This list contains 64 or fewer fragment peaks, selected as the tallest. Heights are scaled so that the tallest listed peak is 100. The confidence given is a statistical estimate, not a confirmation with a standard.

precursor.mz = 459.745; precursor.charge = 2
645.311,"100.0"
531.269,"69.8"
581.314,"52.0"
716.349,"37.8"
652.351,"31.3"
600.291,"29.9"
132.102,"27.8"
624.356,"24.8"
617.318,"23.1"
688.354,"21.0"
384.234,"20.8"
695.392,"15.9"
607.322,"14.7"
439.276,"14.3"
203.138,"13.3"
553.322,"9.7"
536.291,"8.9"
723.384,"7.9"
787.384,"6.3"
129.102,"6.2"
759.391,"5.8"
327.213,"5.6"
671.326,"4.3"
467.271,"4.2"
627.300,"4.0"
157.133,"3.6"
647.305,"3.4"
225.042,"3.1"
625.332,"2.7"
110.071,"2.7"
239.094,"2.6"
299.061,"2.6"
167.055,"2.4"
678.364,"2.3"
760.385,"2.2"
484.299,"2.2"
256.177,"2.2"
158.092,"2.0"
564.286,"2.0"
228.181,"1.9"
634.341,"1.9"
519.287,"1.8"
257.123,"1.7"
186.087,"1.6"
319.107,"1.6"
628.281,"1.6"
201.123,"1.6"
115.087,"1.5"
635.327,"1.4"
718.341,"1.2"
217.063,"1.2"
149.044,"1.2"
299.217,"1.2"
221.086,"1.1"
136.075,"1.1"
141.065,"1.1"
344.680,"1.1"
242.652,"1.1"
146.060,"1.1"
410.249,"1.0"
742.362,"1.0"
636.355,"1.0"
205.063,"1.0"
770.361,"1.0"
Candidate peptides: {"RVAGM(ox)NAAL": "secure"}
Modified residues: oxidation on M5 | Theoretical neutral mass: 917.4753 Da | Explained intensity: 71% | Bonds covered: 7 of 8 | Source protein: Putative 2C-like protein phosphatase (PA4673.14, C6JW52) | Residues: 29-37 | Observed mass: 917.475 Da | Stretches of unproven order: R1-V2
Fragment annotation: {"y1": 132.102, "int. NA-CO": 158.092, "int. NA": 186.087, "y2": 203.138, "int. GM(ox)": 205.063, "a2": 228.181, "b2": 256.177, "int. NAA": 257.123, "a3": 299.217, "int. GM(ox)N": 319.107, "b3": 327.213, "b4": 384.234, "b5-CH4SO": 467.271, "b5": 531.269, "b6-CH4SO": 581.314, "a6": 617.318, "b6-H2O": 627.300, "b6-NH3": 628.281, "b6": 645.311, "b7-CH4SO": 652.351, "a7": 688.354, "b7": 716.349, "b8-CH4SO": 723.384, "a8": 759.391, "b8-NH3": 770.361, "b8": 787.384}

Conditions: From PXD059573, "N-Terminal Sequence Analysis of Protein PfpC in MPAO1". Sample source (organism): Pseudomonas aeruginosa PAO1. The sample: strain: MPAO1; extract: in-gel protease digest. The protease used was chymotrypsin. Run on Q Exactive HF.